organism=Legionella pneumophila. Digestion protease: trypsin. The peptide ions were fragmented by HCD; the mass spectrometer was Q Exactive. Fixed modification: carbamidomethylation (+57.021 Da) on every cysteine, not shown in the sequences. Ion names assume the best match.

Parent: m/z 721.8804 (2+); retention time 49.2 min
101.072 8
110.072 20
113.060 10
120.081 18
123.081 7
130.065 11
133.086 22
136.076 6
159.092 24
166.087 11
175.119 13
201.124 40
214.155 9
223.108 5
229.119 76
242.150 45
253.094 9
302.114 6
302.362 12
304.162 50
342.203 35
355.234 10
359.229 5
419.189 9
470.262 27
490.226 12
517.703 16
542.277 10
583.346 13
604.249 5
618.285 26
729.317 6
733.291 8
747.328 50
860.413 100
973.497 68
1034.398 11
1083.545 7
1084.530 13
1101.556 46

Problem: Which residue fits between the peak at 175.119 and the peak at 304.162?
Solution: The distance between the peaks is 129.043, which fits the residue mass of glutamate (E), 129.043.

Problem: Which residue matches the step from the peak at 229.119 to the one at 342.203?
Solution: Between the peaks lies a gap of 113.084, matching leucine or isoleucine (L/I), for which the residue mass is 113.084.

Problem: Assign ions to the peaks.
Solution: {"Q immonium": 101.072, "y1": 175.119, "a2": 201.124, "internal-IQ-CO": 214.155, "b2": 229.119, "internal-IQ": 242.150, "y2": 304.162, "b3": 342.203, "internal-LIQ": 355.234, "y3": 419.189, "b4": 470.262, "y4": 490.226, "y9-H2O++": 542.277, "b5": 583.346, "y5": 618.285, "y6-H2O": 729.317, "y6": 747.328, "y7": 860.413, "y8": 973.497, "y9-H2O": 1083.545, "y9-NH3": 1084.530, "y9": 1101.556}

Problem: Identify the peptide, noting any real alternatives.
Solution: DLIQILEQADER
Confidence in the match: 99%

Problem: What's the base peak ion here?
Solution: It is y7 at m/z 860.413: the last 7 residues (LEQADER), charge 1+.